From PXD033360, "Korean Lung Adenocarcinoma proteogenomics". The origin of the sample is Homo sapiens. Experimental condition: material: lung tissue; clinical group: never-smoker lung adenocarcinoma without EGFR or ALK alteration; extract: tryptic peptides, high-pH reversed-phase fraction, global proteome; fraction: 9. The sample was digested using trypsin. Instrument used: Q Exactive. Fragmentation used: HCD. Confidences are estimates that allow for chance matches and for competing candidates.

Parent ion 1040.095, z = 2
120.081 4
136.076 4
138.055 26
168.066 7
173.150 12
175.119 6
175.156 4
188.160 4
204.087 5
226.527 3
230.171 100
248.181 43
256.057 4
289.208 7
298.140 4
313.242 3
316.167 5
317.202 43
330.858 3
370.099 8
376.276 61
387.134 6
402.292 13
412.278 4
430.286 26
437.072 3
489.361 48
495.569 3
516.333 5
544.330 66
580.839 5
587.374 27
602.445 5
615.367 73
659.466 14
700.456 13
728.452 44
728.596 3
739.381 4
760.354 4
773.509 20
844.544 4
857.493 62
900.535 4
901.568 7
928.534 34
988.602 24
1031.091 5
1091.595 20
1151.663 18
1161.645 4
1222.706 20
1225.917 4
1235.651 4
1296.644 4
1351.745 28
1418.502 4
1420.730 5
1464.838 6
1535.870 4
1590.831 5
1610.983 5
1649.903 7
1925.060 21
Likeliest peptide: [TMT6plex]-SINAIEAYSGANGILK[TMT6plex], secure, 99%
PTMs: a TMT 6/10/11-plex tag on the N-terminus and a TMT 6/10/11-plex tag on K16
Elemental formula: C87[13C]8H157N21[15N]2O28
Monoisotopic mass: 2078.1777 Da
Explained intensity: 80%
Bond coverage: 15 of 15
Protein's organism: Homo sapiens
Measured neutral mass: 2078.175 Da
Peptide ends: one end was not made by the enzyme
Explained peaks: 136.08 is imm Y, 230.17 is intact tag, 289.21 is a_1, 317.20 is b_1, 376.28 is y_1, 402.29 is a_2, 412.28 is b_2-H2O, 430.29 is b_2, 489.36 is y_2, 516.33 is a_3, 544.33 is b_3, 587.37 is a_4, 602.45 is y_3, 615.37 is b_4, 659.47 is y_4, 700.46 is a_5, 728.45 is b_5, 773.51 is y_5, 844.54 is y_6, 857.49 is b_6, 900.54 is a_7, 901.57 is y_7, 928.53 is b_7, 988.60 is y_8, 1031.09 is precursor-H2O^2, 1091.60 is b_8, 1151.66 is y_9, 1222.71 is y_10, 1235.65 is b_10, 1351.75 is y_11, 1420.73 is b_12, 1464.84 is y_12, 1535.87 is y_13, 1590.83 is b_14, 1649.90 is y_14